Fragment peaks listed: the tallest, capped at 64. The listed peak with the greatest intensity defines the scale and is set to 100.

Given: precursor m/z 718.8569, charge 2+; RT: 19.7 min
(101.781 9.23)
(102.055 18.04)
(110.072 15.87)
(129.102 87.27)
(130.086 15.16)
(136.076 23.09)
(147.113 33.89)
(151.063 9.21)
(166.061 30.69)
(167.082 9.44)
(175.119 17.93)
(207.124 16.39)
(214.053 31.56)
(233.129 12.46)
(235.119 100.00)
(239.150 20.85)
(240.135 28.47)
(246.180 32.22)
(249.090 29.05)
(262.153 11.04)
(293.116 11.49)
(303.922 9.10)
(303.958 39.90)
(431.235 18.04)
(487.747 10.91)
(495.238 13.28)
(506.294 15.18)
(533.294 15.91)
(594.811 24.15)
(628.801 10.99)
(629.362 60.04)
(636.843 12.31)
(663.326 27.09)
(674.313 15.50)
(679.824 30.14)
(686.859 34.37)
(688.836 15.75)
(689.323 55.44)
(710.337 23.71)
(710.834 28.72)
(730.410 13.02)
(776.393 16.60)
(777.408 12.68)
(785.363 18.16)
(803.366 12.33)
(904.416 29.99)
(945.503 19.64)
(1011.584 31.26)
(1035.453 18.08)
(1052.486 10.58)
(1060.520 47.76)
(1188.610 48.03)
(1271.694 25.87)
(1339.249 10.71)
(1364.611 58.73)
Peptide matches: {"TM(+15.99)KDANNLASEVK": "99%"}
Modified residues: oxidation on M2 | Intensity explained: 35% | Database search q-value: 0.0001 | Precursor neutral mass: 1435.699 Da
Assigned peaks: y1-18 129.102, y11 1188.610, y10 1060.520, precursor-64^2 686.859, y1 147.113, y2 246.180, b8 904.416, b2 249.090, precursor-17^2 13C 710.834, y11^2 594.811, precursor-17^2 710.337, y9 945.503, imm E 102.055, y5 533.294, y1-17 130.086

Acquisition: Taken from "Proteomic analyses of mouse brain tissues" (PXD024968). Taxonomy: Mus musculus. Enzymatic digestion was performed using trypsin. Precursors were fragmented using HCD; instrument: Q Exactive HF.